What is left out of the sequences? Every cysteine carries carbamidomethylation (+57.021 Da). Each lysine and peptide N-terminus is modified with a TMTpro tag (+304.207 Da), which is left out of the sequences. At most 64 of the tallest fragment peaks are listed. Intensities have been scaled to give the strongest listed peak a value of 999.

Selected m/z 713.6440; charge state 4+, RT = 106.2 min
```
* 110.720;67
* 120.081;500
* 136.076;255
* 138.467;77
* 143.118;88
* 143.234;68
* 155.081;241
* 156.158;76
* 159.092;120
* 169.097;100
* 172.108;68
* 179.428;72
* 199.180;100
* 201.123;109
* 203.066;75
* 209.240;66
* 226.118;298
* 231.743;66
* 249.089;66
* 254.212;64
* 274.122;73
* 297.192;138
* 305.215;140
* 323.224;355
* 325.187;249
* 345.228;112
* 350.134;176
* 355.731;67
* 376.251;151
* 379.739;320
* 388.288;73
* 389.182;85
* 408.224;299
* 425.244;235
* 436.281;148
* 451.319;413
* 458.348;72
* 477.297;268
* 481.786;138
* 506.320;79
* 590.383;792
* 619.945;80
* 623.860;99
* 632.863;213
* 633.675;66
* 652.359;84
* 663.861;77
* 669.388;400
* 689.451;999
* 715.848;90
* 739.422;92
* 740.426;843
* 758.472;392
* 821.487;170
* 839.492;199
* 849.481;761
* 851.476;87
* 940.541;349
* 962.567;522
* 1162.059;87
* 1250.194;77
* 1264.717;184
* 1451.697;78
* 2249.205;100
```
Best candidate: ATLVCLISDFYPGAVTVAW[Dioxidation]K (90%)
Modified residues: dioxidation on W19
Formula: C120[13C]14H209N25[15N]4O36S
Monoisotopic mass: 2850.5487 Da
Intensity explained: 67%
Bond coverage: 12 of 19
Fragment ions:
- 451.319: y1
- 669.388: y2
- 740.426: y3
- 839.492: y4
- 940.541: y5
- 1264.717: y9
- 632.863: y9^2+
- 376.251: b1
- 477.297: b2
- 590.383: b3
- 689.451: b4
- 849.481: b5
- 962.567: b6
- 652.359: y2-17
- 821.487: y4-18
- 623.860: y9-18^2+
- 155.081: int PG
- 201.123: int IS
- 203.066: int SD
- 226.118: int PGA
- 274.122: int CL
- 325.187: int PGAV
- 350.134: int SDF
- 389.182: int VAW[Dioxidation]
- 120.081: imm. F
- 136.076: imm. Y
- 159.092: imm. W
- 305.215: intact tag

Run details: The sample was taken from Homo sapiens. The protease here was trypsin. Spectra were acquired by HCD fragmentation; the instrument was Orbitrap Exploris 480.